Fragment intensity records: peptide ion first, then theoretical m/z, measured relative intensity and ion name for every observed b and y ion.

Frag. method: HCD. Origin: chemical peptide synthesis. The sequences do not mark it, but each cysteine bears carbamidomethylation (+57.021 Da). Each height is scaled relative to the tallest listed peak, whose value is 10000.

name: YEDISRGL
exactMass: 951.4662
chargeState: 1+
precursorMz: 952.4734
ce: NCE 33
peak_list:
  293.11: 1632  # b2
  408.14: 6909  # b3
  432.26: 1624  # y4
  545.34: 10000  # y5
  660.37: 3088  # y6
  764.36: 2708  # b6

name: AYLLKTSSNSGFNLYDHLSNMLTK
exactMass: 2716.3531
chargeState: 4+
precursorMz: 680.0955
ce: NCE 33
peak_list:
  147.11: 5552  # y1
  235.11: 10000  # b2
  248.16: 3894  # y2
  348.19: 2145  # b3
  361.24: 1508  # y3
  461.28: 1331  # b4
  472.26: 2559  # y8(2+)
  611.30: 2673  # y10(2+)
  693.36: 3516  # y6
  724.86: 3342  # y12(2+)
  753.04: 2035  # y20(3+)
  798.40: 2959  # y13(2+)
  806.44: 3823  # y7
  826.91: 1788  # y14(2+)
  828.42: 1719  # y22(3+)
  870.42: 2369  # y15(2+)
  943.50: 3254  # y8
  970.96: 1321  # y17(2+)
  1014.48: 1461  # y18(2+)
  1058.53: 3521  # y9
  1065.00: 2473  # y19(2+)
  1221.59: 2747  # y10

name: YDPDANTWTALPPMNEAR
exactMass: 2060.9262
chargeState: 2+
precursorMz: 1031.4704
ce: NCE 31
peak_list:
  175.12: 1465  # y1
  246.16: 1489  # y2
  279.10: 914  # b2
  375.20: 2389  # y3
  562.21: 1353  # b5
  676.26: 944  # b6
  777.30: 979  # b7
  814.39: 10000  # y7
  927.47: 1092  # y8
  998.51: 952  # y9
  1099.56: 1788  # y10
  1135.47: 695  # b10
  1285.64: 1066  # y11

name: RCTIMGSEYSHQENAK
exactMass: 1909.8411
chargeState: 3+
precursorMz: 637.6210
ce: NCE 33
peak_list:
  147.11: 4639  # y1
  218.15: 2327  # y2
  317.14: 308  # b2
  331.66: 625  # b5(2+)
  332.19: 1648  # y3
  360.17: 718  # b6(2+)
  363.68: 4480  # y6(2+)
  403.69: 420  # b7(2+)
  407.20: 2998  # y7(2+)
  418.19: 1681  # b3
  461.24: 2275  # y4
  468.21: 318  # b8(2+)
  488.73: 3345  # y8(2+)
  531.27: 6313  # b4
  553.25: 922  # y9(2+)
  589.29: 4197  # y5
  593.26: 445  # b10(2+)
  596.77: 663  # y10(2+)
  625.28: 748  # y11(2+)
  661.78: 1444  # b11(2+)
  662.31: 3962  # b5
  690.80: 409  # y12(2+)
  719.33: 4272  # b6
  725.81: 2961  # b12(2+)
  726.35: 5903  # y6
  790.34: 4485  # b13(2+)
  806.36: 3655  # b7
  813.38: 6187  # y7
  847.36: 5601  # b14(2+)
  882.88: 3650  # b15(2+)
  935.41: 10000  # b8
  976.45: 3508  # y8
  1098.47: 1807  # b9
  1105.49: 767  # y9
  1185.50: 2568  # b10
  1192.52: 355  # y10
  1249.54: 1049  # y11
  1322.56: 699  # b11
  1380.58: 269  # y12

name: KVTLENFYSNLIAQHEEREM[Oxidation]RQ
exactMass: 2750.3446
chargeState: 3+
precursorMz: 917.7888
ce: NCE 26
peak_list:
  147.08: 1124  # y1
  228.17: 3537  # b2
  303.18: 317  # y2
  329.22: 2165  # b3
  368.18: 983  # y5(2+)
  432.70: 529  # y6(2+)
  442.30: 2081  # b4
  450.21: 1552  # y3
  571.34: 2270  # b5
  629.78: 616  # y9(2+)
  665.30: 1560  # y10(2+)
  685.39: 704  # b6
  721.84: 758  # y11(2+)
  735.36: 457  # y5
  778.39: 742  # y12(2+)
  832.46: 953  # b7
  835.41: 1370  # y13(2+)
  878.92: 4054  # y14(2+)
  879.96: 343  # b15(2+)
  960.46: 6698  # y15(2+)
  1033.99: 4848  # y16(2+)
  1091.01: 9403  # y17(2+)
  1151.58: 917  # b19(2+)
  1155.53: 8025  # y18(2+)
  1212.07: 3819  # y19(2+)
  1262.60: 10000  # y20(2+)
  1312.13: 2154  # y21(2+)

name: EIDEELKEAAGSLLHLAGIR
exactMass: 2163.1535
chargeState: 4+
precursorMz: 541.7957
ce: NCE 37
peak_list:
  175.12: 1783  # y1
  243.13: 557  # b2
  288.20: 234  # y2
  333.71: 6445  # y6(2+)
  345.22: 1667  # y3
  390.25: 1797  # y7(2+)
  416.26: 6382  # y4
  446.79: 631  # y8(2+)
  479.28: 1212  # y14(3+)
  487.20: 796  # b4
  490.31: 894  # y9(2+)
  516.98: 485  # y15(3+)
  518.82: 3909  # y10(2+)
  529.35: 9268  # y5
  554.34: 4265  # y11(2+)
  559.99: 283  # y16(3+)
  589.85: 2563  # y12(2+)
  593.29: 206  # b11(2+)
  603.01: 612  # y17(3+)
  641.35: 2134  # y18(3+)
  654.38: 2349  # y13(2+)
  666.40: 10000  # y6
  718.42: 1730  # y14(2+)
  774.96: 293  # y15(2+)
  779.49: 3877  # y7
  892.57: 534  # y8
  979.60: 479  # y9
  1036.63: 1245  # y10
  1107.66: 457  # y11
  1178.70: 280  # y12
  1307.74: 329  # y13

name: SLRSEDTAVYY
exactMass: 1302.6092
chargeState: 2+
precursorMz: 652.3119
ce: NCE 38
peak_list:
  182.08: 2279  # y1
  201.12: 191  # b2
  345.14: 3088  # y2
  357.22: 421  # b3
  395.19: 240  # b7(2+)
  430.71: 132  # b8(2+)
  573.30: 528  # b5
  688.33: 4487  # b6
  789.37: 2510  # b7
  860.41: 10000  # b8
  959.48: 5884  # b9
  1122.54: 591  # b10

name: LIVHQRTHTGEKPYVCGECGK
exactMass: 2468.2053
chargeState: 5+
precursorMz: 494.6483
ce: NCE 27
peak_list:
  147.11: 2010  # y1
  204.13: 1379  # y2
  227.18: 4307  # b2
  355.63: 2930  # y6(2+)
  362.88: 655  # b9(3+)
  364.16: 4963  # y3
  493.21: 1697  # y4
  493.29: 2318  # b8(2+)
  535.23: 1541  # y9(2+)
  550.23: 9248  # y5
  554.30: 1471  # b14(3+)
  587.32: 2781  # b15(3+)
  626.96: 1213  # y16(3+)
  659.68: 1282  # b17(3+)
  663.79: 1086  # y11(2+)
  669.64: 5361  # y17(3+)
  692.31: 2147  # y12(2+)
  710.26: 10000  # y6
  715.33: 4092  # y18(3+)
  742.83: 1298  # y13(2+)
  809.33: 1115  # y7
  1069.44: 1333  # y9

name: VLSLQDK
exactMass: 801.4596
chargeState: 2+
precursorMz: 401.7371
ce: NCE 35
peak_list:
  147.11: 1467  # y1
  213.16: 1814  # b2
  262.14: 4260  # y2
  300.19: 165  # b3
  390.20: 2761  # y3
  503.28: 2025  # y4
  590.31: 10000  # y5
  703.40: 3489  # y6